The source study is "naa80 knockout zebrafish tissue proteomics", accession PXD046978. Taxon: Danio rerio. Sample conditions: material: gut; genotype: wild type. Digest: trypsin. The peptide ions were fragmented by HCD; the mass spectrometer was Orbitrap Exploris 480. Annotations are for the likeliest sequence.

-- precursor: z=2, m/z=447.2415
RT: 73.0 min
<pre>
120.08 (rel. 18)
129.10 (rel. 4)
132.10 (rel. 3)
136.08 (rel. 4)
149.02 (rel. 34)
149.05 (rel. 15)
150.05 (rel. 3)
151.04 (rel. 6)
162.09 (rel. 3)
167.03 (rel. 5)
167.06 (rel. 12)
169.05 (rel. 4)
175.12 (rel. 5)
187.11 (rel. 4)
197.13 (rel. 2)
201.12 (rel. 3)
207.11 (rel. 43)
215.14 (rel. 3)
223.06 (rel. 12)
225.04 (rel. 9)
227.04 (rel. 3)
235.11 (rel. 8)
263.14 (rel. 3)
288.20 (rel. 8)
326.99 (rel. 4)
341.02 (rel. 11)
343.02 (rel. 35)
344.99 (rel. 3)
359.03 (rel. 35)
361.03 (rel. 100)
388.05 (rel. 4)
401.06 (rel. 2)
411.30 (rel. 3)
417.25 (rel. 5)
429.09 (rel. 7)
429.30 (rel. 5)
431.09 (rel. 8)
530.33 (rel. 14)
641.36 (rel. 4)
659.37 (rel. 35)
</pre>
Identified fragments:
- y1, 175.12
- y2, 288.20
- y3, 417.25
- y4, 530.33
- y5, 659.37
- b2, 235.11
- y5-18, 641.36
- a2, 207.11
- immonium F, 120.08
Likeliest peptide: SFEIEIR (high, 98%)
Modified residues: none | Calculated mass: 892.4654 Da | Backbone bonds with an ion: 5 of 6 | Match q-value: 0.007 | From protein: Phospholipid scramblase (plscr3a, A2BEN3) | Taxon: Danio rerio | Neutral mass: 892.468 Da | Residues whose order the peaks leave open: S1-F2